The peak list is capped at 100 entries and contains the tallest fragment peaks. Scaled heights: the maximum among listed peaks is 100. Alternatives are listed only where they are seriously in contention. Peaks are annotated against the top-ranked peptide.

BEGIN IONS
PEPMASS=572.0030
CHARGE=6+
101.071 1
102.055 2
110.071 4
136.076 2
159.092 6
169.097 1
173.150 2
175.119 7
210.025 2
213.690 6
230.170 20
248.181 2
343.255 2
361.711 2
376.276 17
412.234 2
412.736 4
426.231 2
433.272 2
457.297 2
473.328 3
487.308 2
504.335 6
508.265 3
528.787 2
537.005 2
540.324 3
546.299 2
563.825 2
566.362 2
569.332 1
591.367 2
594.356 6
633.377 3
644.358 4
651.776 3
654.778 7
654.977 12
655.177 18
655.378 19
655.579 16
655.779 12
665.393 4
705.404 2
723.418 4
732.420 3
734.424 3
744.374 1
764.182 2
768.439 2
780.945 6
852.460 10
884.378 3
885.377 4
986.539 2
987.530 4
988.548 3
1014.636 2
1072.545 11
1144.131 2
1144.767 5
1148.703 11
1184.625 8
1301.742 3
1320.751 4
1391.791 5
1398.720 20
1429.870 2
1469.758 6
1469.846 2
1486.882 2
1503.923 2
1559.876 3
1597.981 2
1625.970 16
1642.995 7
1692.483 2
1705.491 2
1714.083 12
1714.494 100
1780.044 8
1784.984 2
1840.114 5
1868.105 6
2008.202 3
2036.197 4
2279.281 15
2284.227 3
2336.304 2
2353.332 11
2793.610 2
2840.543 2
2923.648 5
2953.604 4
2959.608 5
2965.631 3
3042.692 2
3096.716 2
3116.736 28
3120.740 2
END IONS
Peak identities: y1 +K(+229.16) = 376.276, y2 +Q = 504.335, y3 +E = 633.377, y4 +T = 734.424, y6 +GK(+229.16) = 1148.703, y8 +GD = 1320.751, y9 +A = 1391.791, y11 +PA = 1559.876, y14 +PGA = 1784.984, y24 = 2840.543, b4 = 1144.767, b9 = 1429.870, b10 +G = 1486.882, b11 +R = 1642.995, b14 +PGA = 1868.105, b16 +PA = 2036.197, b19 +AGD = 2279.281, b20 +G = 2336.304, b23 +K(+229.16)TE = 2923.648, y2-NH3 = 487.308, b11-NH3 = 1625.970, b13-NH3 = 1780.044, a14 = 1840.114, a16 = 2008.202, Q immonium = 101.071, E immonium = 102.055, cleaved tag = 230.170
Rank 1: (+229.16)-K(+229.16)K(+229.16)AEGGGGGGRPGAPAAGDGK(+229.16)TEQK(+229.16)
Posterior probability: 99%
Formula: C133[13C]20H257N38[15N]5O44 | Precursor mass error: +0.8 ppm | Share of listed intensity explained: 26% | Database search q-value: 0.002 | Organism: Homo sapiens | Order not fixed by the main ion series: K2-E4, P12-A14, P15-A16, G18-D19

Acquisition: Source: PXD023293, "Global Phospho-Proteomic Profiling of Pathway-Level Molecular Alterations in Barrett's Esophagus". Sample source (organism): Homo sapiens. Recorded for this sample: material: esophageal biopsy; multiplexed: Barrett's esophagus, paired adjacent normal and non-Barrett's control biopsies. Digestion: trypsin. The mass spectrometer was Q Exactive HF-X. Where isotope peaks gave a fragment's charge, it was converted to its singly charged m/z.